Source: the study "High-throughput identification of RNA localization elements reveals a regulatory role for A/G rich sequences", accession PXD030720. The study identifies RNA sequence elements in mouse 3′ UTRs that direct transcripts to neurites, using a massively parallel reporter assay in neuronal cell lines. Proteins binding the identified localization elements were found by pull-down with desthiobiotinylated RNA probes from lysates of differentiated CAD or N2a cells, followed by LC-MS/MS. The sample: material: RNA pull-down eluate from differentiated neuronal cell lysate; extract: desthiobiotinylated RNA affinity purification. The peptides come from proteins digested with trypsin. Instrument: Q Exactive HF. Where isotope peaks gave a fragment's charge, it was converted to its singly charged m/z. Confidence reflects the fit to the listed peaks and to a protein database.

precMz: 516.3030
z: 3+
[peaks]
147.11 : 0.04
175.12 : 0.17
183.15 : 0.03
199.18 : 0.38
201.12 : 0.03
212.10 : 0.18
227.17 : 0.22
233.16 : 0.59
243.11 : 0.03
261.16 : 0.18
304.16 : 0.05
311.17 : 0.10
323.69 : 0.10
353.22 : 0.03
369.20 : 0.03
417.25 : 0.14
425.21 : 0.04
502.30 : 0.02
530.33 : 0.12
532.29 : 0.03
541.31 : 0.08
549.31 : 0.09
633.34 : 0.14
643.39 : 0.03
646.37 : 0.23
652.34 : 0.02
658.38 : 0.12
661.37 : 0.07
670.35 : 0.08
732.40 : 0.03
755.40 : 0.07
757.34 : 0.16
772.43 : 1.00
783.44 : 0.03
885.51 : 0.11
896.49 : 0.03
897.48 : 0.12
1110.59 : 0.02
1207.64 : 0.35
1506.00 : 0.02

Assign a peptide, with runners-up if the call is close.
  IILPNVNLESAHVK: secure, 99%

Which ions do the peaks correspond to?
y1: 147.11
a2: 199.18
b2: 227.17
internal PNV: 311.17
internal PNVN: 425.21
y5: 541.31
y6-H2O: 652.34
y6: 670.35
y7: 783.44
y8: 897.48
y10: 1110.59
y11: 1207.64

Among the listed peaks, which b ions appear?
b2.